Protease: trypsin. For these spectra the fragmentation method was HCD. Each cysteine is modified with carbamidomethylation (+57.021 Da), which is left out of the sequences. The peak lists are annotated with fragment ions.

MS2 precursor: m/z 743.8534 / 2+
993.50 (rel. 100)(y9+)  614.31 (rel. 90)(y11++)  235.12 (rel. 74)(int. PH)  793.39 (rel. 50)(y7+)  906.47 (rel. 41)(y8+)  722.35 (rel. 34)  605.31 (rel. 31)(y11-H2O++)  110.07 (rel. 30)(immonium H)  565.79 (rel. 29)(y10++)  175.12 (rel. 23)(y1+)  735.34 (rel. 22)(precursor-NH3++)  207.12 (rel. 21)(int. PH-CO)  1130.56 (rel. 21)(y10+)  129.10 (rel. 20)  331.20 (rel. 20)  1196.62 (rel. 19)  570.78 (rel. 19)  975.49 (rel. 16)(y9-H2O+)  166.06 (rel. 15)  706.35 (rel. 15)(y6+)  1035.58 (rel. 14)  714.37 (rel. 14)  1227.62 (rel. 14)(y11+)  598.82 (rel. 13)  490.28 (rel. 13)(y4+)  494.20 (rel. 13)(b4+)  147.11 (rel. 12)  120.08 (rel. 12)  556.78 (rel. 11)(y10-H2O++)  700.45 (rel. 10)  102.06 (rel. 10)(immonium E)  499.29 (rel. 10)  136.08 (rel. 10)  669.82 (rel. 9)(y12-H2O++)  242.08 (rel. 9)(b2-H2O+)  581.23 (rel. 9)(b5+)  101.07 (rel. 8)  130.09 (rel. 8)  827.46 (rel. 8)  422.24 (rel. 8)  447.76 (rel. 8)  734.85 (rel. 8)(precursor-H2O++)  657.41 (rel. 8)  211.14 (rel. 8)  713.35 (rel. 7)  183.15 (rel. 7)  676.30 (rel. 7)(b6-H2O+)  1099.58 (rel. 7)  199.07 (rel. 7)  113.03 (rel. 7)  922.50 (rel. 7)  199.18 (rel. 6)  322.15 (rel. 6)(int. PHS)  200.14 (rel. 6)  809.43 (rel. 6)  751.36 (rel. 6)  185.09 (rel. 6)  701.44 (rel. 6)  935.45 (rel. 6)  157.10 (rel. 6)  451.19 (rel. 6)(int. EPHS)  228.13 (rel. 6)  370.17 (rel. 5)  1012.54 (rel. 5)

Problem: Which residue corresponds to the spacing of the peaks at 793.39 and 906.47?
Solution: The distance between the peaks is 113.08, which fits the residue mass of leucine or isoleucine (L/I), 113.08.

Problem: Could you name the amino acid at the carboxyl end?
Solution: That is arginine (R).

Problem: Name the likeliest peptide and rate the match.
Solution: [Carbamyl]-SEPHSLSSEALMR
Estimated confidence: 99%

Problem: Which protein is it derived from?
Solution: Diablo IAP-binding mitochondrial protein (DIABLO, Q9NR28), residues 63 to 75.

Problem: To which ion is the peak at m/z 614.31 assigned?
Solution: m/z 614.31 is due to y11++, that is, the last 11 residues (PHSLSSEALMR), charge 2+.

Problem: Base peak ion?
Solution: mz=993.50; ion=y9+; description=the last 9 residues (SLSSEALMR), charge 1+

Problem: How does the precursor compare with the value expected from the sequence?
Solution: Error +2.7 ppm vs. calculated m/z 743.8514.